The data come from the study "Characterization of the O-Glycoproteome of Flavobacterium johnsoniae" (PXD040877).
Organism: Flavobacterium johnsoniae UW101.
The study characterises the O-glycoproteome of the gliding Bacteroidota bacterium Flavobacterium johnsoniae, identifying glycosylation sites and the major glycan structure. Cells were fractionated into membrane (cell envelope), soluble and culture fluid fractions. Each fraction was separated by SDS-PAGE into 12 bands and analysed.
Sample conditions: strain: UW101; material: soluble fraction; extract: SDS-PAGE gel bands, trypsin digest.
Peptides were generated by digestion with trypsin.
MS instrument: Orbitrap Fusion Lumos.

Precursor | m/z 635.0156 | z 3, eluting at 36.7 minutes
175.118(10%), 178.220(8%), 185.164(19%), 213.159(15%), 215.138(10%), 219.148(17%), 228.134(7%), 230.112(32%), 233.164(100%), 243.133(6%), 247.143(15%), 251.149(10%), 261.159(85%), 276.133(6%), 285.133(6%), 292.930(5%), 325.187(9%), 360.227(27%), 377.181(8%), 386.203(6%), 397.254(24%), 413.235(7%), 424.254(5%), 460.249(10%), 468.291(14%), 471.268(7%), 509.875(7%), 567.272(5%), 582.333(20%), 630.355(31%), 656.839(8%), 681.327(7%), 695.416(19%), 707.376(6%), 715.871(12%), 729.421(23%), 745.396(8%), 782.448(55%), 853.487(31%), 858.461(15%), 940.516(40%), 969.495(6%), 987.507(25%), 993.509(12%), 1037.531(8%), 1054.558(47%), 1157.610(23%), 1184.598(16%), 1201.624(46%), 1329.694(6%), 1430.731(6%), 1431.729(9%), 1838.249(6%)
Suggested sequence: IFVLTQFNSASLNAHIK - 99%
PTMs: none; Formula: C88H139N23O24; Error: -6.0 ppm; Bond coverage: 13 of 16; From protein: Glucose-1-phosphate adenylyltransferase (Fjoh_2743, A5FG97); Residues: 57-73; Observed mass: 1902.025 Da
Fragment annotation: 185.16: int. VL-28; 213.16: int. VL; 215.14: int. LT; 219.15: int. FV-28; 228.13: int. LN; 230.11: int. TQ; 233.16: a2; 247.14: int. FV; 251.15: int. HI; 261.16: b2; 276.13: int. QF; 360.23: b3; 377.18: int. TQF; 386.20: int. ASLN; 397.25: y3; 468.29: y4; 582.33: y5; 656.84: y12-17^2; 695.42: y6; 715.87: y13^2; 782.45: y7; 853.49: y8; 940.52: y9; 1037.53: y10-17; 1054.56: y10; 1184.60: y11-17; 1201.62: y11; 1329.69: y12; 1430.73: y13; 1431.73: y13 M+1